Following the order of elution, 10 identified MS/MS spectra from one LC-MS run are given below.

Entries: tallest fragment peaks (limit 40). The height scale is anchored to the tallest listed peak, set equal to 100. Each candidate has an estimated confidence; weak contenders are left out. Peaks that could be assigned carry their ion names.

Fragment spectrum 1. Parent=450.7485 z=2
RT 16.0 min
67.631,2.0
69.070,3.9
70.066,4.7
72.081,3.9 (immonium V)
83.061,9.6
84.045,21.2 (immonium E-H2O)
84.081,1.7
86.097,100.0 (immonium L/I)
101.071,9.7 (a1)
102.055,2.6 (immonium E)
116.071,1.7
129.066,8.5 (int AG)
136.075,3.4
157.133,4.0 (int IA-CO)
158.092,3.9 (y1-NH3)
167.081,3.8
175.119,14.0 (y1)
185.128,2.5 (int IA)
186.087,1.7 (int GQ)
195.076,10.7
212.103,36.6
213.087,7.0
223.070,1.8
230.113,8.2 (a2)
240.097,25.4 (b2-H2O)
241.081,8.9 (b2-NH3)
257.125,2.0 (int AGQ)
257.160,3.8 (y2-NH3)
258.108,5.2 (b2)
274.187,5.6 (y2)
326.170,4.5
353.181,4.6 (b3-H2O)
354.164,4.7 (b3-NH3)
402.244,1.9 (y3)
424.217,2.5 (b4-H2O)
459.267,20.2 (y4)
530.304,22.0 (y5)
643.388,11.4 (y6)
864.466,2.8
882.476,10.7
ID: QEIAGQVR
Posterior probability: 0.99

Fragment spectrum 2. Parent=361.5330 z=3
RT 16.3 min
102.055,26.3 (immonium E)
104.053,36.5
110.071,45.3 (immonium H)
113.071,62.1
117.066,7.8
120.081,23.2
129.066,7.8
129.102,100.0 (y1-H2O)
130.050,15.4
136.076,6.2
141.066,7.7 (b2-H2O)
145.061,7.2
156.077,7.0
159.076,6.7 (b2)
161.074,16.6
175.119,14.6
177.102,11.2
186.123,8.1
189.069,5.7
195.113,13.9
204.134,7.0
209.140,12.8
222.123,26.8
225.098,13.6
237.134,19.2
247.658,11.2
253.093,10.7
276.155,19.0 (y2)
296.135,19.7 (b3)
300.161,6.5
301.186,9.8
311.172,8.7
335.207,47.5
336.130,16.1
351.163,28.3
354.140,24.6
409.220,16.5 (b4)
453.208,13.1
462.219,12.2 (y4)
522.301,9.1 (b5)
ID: ASHILVADEK
Posterior probability: 0.99

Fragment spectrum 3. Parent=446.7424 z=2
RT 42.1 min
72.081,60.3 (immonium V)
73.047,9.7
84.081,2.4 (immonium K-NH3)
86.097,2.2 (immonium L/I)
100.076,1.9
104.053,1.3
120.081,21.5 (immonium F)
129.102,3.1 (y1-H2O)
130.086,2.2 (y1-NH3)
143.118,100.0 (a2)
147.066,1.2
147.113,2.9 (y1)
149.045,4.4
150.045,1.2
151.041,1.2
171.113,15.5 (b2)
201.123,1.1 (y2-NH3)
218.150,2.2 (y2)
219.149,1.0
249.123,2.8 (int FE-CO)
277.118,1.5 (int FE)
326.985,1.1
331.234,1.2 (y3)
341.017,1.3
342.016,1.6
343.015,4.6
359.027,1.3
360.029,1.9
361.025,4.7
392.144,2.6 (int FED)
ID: AVFEDLAK
Posterior probability: 0.90

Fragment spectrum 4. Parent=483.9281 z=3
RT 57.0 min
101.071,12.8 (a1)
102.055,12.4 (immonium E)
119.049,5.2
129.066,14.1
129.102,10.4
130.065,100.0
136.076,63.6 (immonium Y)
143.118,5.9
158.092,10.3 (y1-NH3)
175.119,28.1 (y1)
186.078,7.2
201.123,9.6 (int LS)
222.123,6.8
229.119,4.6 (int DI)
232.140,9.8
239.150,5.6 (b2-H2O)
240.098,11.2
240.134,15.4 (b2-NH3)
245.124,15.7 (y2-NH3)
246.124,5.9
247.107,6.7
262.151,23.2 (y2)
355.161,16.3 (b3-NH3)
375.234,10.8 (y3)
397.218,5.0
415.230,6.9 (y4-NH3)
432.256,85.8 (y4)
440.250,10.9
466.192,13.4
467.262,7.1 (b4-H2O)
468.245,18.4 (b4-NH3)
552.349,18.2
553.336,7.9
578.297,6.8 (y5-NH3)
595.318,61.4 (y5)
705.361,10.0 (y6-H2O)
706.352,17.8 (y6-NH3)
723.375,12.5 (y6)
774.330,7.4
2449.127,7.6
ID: QKDILEQYGLSR
Posterior probability: 0.99

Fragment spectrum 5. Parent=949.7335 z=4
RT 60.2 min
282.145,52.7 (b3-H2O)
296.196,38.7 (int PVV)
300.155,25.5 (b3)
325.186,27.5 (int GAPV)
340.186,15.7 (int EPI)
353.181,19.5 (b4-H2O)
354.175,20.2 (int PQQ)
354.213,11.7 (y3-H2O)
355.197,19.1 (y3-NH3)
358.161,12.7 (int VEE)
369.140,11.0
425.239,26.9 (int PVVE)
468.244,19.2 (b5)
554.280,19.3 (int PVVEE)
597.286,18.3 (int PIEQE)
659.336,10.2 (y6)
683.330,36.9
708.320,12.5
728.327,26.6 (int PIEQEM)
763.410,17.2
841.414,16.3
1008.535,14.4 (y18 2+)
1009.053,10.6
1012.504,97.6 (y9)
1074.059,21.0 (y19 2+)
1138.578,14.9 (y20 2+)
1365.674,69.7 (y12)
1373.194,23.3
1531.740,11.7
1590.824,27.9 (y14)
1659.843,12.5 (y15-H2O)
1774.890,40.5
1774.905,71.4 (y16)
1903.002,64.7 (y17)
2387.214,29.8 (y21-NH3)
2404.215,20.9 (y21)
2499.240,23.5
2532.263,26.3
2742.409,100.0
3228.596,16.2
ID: EIGAPVVEEEPIEQEMIKPSPKPQQPQQSAEQPK
Posterior probability: 0.90

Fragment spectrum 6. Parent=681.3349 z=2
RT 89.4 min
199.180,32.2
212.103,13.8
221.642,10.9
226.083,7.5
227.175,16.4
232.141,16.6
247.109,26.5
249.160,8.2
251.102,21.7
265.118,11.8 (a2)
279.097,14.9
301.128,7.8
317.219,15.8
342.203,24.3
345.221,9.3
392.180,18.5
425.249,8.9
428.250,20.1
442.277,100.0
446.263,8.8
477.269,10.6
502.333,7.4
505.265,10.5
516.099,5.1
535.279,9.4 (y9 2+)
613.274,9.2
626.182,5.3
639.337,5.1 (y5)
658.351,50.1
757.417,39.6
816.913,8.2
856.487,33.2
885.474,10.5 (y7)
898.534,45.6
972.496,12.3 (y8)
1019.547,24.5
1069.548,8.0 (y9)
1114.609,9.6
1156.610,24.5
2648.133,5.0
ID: EYPSFVSYLEK
Posterior probability: 0.90

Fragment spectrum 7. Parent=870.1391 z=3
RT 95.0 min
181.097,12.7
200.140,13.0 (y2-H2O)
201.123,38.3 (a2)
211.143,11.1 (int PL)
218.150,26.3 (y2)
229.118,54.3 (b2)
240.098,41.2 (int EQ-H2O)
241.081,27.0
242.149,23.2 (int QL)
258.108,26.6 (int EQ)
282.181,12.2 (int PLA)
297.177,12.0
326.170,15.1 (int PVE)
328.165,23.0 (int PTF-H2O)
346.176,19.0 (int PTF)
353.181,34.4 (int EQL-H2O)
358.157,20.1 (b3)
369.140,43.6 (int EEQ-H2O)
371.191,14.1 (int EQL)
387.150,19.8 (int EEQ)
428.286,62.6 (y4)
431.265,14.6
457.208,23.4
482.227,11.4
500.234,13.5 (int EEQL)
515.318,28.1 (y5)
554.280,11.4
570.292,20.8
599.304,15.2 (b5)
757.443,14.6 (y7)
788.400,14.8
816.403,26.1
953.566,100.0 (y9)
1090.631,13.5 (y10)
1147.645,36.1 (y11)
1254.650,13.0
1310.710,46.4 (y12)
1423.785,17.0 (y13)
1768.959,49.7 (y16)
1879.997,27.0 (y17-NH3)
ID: VEEQLIQPTFIYGHPVEISPLAK
Posterior probability: 0.99

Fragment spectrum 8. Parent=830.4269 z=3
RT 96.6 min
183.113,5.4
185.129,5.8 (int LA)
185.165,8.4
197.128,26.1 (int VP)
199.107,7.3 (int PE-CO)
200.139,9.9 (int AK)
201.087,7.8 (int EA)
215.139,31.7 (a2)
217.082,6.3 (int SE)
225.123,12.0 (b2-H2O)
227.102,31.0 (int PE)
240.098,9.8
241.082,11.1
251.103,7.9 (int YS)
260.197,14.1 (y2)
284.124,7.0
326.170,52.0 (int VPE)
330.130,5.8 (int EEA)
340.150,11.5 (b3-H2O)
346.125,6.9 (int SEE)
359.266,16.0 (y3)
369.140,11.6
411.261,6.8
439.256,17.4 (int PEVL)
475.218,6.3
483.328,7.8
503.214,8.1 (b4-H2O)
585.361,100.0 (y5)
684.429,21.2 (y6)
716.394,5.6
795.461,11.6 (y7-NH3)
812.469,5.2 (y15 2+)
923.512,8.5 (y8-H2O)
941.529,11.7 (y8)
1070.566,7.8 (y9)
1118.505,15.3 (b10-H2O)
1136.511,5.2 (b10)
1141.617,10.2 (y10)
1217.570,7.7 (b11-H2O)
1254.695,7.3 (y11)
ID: EIDYSEEAKAVLAEEQVPEVLK
Posterior probability: 0.90

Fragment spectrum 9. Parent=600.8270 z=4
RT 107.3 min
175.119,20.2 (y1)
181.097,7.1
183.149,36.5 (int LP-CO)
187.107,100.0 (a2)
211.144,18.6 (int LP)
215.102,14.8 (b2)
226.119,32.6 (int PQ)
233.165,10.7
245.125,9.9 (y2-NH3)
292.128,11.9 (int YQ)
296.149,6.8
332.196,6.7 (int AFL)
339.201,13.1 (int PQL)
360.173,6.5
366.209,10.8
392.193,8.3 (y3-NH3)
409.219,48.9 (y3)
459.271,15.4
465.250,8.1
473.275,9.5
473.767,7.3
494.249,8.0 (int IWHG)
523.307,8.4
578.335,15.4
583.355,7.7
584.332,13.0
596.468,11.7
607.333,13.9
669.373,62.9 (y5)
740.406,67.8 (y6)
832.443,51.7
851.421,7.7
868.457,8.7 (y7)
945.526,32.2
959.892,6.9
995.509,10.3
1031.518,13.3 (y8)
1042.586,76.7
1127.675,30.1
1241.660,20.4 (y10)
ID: DVPQLIWHGLPLYQAFLFSR
Posterior probability: 0.90

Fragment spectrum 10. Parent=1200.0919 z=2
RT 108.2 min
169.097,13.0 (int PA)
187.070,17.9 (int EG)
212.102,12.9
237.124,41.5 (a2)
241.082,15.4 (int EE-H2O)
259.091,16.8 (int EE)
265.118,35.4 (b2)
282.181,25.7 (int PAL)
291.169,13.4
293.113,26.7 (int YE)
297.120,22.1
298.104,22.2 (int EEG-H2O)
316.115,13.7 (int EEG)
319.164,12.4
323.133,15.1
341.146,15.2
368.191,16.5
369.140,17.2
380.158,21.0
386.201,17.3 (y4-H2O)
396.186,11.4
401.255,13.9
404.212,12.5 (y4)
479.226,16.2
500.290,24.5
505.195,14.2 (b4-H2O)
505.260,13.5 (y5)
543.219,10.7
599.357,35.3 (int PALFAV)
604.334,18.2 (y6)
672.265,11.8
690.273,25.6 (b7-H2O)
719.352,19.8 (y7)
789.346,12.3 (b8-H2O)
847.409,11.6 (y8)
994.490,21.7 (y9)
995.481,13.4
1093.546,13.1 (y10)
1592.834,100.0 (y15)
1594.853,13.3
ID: TYEEGAGVPALFAVFQDVTGEAK
Posterior probability: 0.90

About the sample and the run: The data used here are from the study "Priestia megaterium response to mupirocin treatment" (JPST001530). This sample is of Priestia megaterium NBRC 15308 = ATCC 14581 origin. Peptides were generated by digestion with trypsin. The mass spectrometer was Q Exactive.